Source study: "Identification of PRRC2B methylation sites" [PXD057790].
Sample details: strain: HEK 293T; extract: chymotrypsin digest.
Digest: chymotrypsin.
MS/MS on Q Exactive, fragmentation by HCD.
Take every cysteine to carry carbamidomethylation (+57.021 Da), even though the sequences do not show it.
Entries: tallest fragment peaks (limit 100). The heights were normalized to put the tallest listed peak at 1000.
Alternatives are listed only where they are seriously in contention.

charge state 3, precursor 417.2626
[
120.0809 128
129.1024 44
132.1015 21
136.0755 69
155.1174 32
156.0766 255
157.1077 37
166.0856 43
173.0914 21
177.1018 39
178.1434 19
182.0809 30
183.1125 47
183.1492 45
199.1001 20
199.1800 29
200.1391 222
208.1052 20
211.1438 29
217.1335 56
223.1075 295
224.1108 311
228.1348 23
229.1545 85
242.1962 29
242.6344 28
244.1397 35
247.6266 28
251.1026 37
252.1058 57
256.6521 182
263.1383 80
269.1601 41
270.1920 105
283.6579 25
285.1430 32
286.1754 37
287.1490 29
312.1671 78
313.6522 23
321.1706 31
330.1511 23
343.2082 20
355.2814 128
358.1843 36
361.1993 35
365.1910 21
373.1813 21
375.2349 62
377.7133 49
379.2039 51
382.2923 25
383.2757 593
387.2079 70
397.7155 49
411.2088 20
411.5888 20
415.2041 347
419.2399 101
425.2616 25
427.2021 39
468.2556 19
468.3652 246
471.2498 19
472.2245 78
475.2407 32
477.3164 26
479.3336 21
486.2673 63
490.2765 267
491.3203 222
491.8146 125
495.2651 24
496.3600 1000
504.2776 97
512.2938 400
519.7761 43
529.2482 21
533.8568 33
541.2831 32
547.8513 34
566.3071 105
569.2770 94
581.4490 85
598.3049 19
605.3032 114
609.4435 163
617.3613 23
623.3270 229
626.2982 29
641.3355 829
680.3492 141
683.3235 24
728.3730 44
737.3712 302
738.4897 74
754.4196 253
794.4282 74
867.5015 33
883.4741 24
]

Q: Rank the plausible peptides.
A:
* RLILIESRIH, 99%

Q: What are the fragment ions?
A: [(156.0766, "y1"), (242.1962, "a2"), (244.1397, "internal SR"), (256.6521, "y4(2+)"), (269.1601, "y2"), (270.1920, "b2"), (312.1671, "y5-H2O(2+)"), (321.1706, "y5(2+)"), (355.2814, "a3"), (373.1813, "internal ESR"), (377.7133, "y6(2+)"), (383.2757, "b3"), (411.5888, "precursor-NH3(3+)"), (425.2616, "y3"), (468.3652, "a4"), (479.3336, "b4-NH3"), (486.2673, "internal IESR"), (495.2651, "y4-NH3"), (496.3600, "b4"), (512.2938, "y4"), (547.8513, "b9(2+)"), (581.4490, "a5"), (609.4435, "b5"), (623.3270, "y5-H2O"), (641.3355, "y5"), (738.4897, "b6"), (754.4196, "y6"), (867.5015, "y7")]

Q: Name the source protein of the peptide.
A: Small ribosomal subunit protein uS15 (RPS13, P62277), residues 114 to 123.